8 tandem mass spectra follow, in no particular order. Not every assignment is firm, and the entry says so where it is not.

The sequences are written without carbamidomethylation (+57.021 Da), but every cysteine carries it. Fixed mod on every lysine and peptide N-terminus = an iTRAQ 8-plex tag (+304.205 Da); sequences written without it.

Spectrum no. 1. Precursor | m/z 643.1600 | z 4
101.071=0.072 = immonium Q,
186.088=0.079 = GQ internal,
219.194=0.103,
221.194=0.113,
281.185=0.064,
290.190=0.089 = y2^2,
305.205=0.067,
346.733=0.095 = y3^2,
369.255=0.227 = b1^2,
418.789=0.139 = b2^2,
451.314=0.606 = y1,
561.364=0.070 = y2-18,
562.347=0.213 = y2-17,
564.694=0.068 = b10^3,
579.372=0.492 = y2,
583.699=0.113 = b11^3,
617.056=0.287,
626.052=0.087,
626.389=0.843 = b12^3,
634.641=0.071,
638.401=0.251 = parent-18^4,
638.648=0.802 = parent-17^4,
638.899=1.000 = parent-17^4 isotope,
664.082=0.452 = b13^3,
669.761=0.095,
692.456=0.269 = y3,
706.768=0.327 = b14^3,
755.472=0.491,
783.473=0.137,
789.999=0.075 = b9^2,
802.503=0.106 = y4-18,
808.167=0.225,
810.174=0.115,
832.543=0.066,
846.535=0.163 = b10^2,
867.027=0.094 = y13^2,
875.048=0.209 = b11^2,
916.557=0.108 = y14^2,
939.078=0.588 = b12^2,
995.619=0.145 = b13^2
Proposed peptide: KVYLRPGVGIGQLQK via the M+1 peak
Estimated confidence: 99%
Modifications: only the fixed ones
Theoretical neutral mass: 2567.6043 Da
Cleavages seen: 8 of 14
Protein match: 40S ribosomal protein S19 (PTTT1_LOCUS40327, A0A8J9X714)

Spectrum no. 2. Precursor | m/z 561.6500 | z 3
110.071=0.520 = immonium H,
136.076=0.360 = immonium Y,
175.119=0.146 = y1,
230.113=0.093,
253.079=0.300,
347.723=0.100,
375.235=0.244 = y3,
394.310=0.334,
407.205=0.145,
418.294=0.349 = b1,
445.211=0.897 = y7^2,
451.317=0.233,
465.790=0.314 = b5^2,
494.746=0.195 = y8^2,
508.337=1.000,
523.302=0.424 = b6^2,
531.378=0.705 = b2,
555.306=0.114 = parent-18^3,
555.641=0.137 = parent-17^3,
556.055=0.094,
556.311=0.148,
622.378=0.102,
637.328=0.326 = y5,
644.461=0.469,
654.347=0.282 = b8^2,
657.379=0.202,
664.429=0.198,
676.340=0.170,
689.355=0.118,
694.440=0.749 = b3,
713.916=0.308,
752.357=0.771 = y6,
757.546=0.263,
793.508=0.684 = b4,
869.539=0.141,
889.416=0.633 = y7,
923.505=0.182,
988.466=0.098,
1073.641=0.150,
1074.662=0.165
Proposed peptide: LLYVHDFDVTR via the M+1 peak
Estimated confidence: 99%
Modifications: only the fixed ones
Theoretical neutral mass: 1680.9142 Da
Cleavages seen: 8 of 10
Protein match: Uncharacterized protein (PTTT1_LOCUS54474, A0A8J9SI47)

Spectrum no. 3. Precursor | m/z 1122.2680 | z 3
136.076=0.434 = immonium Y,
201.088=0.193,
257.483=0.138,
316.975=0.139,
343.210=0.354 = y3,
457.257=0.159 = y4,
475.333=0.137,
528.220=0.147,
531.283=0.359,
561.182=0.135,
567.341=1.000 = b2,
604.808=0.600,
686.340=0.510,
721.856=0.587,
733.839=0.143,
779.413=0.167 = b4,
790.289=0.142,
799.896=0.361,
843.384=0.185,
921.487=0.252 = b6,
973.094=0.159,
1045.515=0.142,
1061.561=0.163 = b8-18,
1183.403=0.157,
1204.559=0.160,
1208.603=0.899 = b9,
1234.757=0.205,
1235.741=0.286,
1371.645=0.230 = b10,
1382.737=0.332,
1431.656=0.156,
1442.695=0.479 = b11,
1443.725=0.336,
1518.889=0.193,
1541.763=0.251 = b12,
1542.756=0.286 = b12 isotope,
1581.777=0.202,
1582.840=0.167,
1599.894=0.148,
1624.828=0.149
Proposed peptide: YVPDAASAEYAVGAIEAM[Oxidation]LPAILQAANPAR via the M+1 peak
Estimated confidence: 60%
Could also be: YVPDAASAEYAVGAIEAM[Oxidation]LPAILQAAN[Deamidated]PAR, 15%; YVPDAASAEYAVGAIEAM[Oxidation]LPAILQ[Deamidated]AANPAR, 10%
Deamidation and a 13C precursor both add about 1 Da.
Protein match: Uncharacterized protein (PTTT1_LOCUS12891, A0A8J9S1Z5)

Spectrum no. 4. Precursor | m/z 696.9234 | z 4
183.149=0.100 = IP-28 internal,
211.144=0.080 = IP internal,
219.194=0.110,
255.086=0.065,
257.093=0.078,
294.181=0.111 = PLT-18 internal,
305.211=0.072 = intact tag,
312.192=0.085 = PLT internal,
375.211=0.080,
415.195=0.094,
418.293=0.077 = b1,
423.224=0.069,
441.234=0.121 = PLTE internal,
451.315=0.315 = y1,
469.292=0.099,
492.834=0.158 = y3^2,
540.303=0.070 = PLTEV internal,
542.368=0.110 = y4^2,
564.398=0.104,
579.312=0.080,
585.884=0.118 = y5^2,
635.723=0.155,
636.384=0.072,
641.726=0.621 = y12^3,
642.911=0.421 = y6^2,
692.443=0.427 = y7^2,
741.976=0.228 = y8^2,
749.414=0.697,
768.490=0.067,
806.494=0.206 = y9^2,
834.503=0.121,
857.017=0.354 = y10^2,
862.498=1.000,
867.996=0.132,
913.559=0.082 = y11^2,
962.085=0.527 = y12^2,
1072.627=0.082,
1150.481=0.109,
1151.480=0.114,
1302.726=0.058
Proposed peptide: LCLGIPLTEVVNSVTKK via the M+1 peak
Estimated confidence: 99%
Modifications: only the fixed ones
Theoretical neutral mass: 2782.6759 Da
Cleavages seen: 12 of 16
Protein match: Carbamoyl phosphate synthase arginine-specific large chain (PHATRDRAFT_24195, B7GEG8)

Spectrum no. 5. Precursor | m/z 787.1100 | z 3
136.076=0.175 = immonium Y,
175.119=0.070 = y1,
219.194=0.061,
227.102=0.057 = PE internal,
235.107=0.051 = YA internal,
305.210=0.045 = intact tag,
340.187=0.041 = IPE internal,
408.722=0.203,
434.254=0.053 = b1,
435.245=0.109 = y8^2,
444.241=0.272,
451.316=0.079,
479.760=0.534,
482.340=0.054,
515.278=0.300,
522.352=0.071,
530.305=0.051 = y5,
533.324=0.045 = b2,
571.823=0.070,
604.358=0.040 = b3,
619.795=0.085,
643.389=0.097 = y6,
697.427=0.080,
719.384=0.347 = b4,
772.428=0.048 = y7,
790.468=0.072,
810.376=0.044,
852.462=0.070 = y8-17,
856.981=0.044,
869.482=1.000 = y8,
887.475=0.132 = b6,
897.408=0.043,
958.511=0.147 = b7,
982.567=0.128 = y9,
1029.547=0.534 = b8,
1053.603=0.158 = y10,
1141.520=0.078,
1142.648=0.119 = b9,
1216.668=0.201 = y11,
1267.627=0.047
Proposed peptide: EVADPAAAIYAIPELANLGR via the M+1 peak
Estimated confidence: 99%
Modifications: only the fixed ones
Theoretical neutral mass: 2357.2898 Da
Cleavages seen: 15 of 19
Protein match: Coatomer subunit gamma (PTTT1_LOCUS44944, A0A8J9SFI7)

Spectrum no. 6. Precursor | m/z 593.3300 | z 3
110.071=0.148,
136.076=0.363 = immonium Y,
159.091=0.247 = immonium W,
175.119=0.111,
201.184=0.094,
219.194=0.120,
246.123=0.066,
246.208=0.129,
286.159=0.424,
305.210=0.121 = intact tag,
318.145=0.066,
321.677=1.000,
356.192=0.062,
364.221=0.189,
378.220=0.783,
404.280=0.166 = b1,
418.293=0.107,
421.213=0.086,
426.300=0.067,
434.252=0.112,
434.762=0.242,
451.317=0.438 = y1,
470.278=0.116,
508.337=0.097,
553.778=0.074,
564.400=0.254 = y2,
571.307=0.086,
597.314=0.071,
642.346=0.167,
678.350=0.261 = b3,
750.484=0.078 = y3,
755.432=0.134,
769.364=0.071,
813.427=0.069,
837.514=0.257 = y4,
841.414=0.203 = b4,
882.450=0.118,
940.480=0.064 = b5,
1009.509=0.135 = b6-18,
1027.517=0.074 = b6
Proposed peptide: VCNYVSWIK via the M+1 peak
Estimated confidence: 99%
Modifications: only the fixed ones
Theoretical neutral mass: 1775.9854 Da
Cleavages seen: 7 of 8
Protein match: Serine protease 1 (PRSS1, P00760)

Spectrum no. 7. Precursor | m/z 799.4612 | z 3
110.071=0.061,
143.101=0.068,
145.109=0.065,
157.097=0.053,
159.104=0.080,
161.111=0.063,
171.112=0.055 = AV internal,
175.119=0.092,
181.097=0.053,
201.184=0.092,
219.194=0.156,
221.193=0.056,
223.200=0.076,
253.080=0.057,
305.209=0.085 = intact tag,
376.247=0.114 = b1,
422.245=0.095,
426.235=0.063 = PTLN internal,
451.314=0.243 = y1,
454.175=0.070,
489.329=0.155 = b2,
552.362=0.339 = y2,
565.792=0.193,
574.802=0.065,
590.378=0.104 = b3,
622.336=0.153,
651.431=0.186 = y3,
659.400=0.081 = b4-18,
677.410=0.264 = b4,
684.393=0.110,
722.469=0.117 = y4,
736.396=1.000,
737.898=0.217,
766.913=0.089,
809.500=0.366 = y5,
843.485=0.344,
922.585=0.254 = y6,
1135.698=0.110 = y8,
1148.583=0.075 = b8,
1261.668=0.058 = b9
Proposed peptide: AITSP[Oxidation]CPTLNVISAVTK
Estimated confidence: 35%
Could also be: AITSPCP[Oxidation]TLNVISAVTK, 35%
Same sequence; the site is what is uncertain.

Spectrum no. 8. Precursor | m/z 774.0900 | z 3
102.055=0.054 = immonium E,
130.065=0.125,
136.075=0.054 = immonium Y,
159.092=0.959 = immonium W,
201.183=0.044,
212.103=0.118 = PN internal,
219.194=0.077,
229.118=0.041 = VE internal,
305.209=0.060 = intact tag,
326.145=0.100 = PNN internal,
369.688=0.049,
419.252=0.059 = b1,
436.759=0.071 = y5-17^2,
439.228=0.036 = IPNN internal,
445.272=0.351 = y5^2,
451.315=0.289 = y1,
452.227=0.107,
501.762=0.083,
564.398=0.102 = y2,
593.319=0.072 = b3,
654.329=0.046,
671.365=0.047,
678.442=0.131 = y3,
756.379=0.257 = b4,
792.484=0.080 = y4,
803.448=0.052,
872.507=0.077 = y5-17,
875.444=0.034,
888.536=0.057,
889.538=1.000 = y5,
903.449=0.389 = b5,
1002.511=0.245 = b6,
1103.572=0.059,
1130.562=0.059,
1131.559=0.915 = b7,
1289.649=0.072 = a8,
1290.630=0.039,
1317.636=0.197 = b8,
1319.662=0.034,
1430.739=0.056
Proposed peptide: NSSYFVEWIPNNLK via the M+1 peak
Estimated confidence: 99%
Modifications: only the fixed ones
Theoretical neutral mass: 2318.2520 Da
Cleavages seen: 12 of 13

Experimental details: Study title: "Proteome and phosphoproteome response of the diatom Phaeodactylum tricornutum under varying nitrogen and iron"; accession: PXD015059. Sampled organism(s): Phaeodactylum tricornutum. Digestion was done with trypsin. Which instrument? LTQ Orbitrap Velos.